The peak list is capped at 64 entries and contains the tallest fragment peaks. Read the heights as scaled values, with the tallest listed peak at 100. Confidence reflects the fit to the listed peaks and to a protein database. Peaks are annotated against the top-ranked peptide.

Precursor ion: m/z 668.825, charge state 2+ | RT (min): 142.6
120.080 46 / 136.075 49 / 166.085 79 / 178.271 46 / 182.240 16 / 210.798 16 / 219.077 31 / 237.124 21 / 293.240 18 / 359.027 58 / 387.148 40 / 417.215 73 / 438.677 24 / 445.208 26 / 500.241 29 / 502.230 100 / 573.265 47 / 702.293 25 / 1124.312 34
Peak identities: 166.085 y1, 445.208 b4, 502.230 b5, 573.265 b6, 417.215 a4, 387.148 int GAEE, 120.080 immonium F, 136.075 immonium Y
What it could be: {"[-17.0265]-QGYIGAEELQVF": "90%"}
Modifications: cyclisation to pyroglutamate on the N-terminus
Monoisotopic mass: 1335.6347 Da
Bonds covered: 4 of 11
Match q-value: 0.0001
Stretches of unproven order: Q1-I4, E7-V11

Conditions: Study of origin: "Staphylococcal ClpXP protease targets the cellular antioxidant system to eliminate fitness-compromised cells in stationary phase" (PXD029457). The analysed material came from Staphylococcus aureus. The enzyme used for digestion was trypsin. Instrument for these spectra: Orbitrap Fusion Lumos.